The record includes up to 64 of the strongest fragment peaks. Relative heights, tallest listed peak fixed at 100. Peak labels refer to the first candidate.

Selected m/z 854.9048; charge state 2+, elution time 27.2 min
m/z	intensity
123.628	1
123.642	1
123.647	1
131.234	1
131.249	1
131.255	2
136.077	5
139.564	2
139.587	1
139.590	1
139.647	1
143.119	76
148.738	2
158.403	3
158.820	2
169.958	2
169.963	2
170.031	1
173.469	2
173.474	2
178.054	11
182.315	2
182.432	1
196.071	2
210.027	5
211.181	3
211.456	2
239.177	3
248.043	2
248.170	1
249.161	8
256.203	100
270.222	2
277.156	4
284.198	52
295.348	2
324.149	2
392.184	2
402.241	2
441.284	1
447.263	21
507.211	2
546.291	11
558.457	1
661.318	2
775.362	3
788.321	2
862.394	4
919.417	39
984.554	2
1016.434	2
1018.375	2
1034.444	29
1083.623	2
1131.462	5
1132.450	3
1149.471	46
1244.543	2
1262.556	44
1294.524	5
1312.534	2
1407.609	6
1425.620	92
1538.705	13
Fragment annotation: {"546.291": "y4", "661.318": "y5 +D", "775.362": "y6 +N", "862.394": "y7 +S", "919.417": "y8 +G", "1034.444": "y9 +D", "1149.471": "y10 +D", "1262.556": "y11 +L", "1425.620": "y12 +Y", "1538.705": "y13 +L", "284.198": "b2 +(+57.02)-IL", "447.263": "b3 +Y", "1016.434": "y9-H2O", "1131.462": "y10-H2O", "1132.450": "y10-NH3", "1244.543": "y11-H2O", "1407.609": "y12-H2O", "143.119": "a1", "256.203": "a2", "249.161": "int. LY-CO", "277.156": "int. LY", "392.184": "int. YLD", "507.211": "int. YLDD", "136.077": "Imm-Y"}
Peptide call: (+57.02)-ILYLDDGSNDREEL
ID confidence: 80%
Other contenders: another sequence or form (20%)
Precursor neutral mass: 1707.795 Da

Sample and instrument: This one is from Candidatus Kuenenia stuttgartensis. The protein sample was treated with trypsin for digestion. MS instrument: Orbitrap Fusion | fragmentation: HCD.